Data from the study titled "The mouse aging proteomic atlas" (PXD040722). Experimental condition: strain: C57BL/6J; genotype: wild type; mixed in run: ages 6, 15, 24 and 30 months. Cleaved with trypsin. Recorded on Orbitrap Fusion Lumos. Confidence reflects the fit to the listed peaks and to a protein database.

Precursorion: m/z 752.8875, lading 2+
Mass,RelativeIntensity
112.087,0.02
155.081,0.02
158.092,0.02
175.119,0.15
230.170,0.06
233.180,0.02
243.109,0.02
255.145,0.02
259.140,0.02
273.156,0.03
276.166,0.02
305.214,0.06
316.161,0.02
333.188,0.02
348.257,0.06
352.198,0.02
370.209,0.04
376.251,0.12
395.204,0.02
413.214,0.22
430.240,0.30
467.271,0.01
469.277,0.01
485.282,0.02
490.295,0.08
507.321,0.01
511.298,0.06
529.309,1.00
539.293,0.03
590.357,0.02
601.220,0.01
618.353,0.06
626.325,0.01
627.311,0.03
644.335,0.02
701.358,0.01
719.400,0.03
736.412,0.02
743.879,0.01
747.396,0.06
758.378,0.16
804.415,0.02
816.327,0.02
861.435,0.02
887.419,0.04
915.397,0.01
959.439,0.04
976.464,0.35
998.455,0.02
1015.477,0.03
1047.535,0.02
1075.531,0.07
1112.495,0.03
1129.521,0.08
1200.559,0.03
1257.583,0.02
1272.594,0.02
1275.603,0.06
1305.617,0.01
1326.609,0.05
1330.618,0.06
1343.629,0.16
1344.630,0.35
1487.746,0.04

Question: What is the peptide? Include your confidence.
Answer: (tmtpro)-ANQEGGDVPGTR
Confidence: very strong
Other candidates: -

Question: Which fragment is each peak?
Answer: {"112.087": "immonium R-NH3", "155.081": "int(PG)", "158.092": "y1-NH3", "175.119": "y1", "243.109": "int(NQ)", "259.140": "y2-NH3", "276.166": "y2", "305.214": "tag ion", "316.161": "y3-NH3", "333.188": "y3", "348.257": "a1", "376.251": "b1", "413.214": "y4-NH3", "430.240": "y4", "490.295": "b2", "511.298": "y5-H2O", "529.309": "y5", "590.357": "a3", "618.353": "b3", "626.325": "y6-H2O", "627.311": "y6-NH3", "644.335": "y6", "701.358": "y7", "719.400": "a4", "743.879": "parent-H2O++", "747.396": "b4", "758.378": "y8", "804.415": "b5", "861.435": "b6", "887.419": "y9", "959.439": "b7-NH3", "976.464": "b7", "998.455": "y10-NH3", "1015.477": "y10", "1047.535": "a8", "1075.531": "b8", "1112.495": "y11-NH3", "1129.521": "y11"}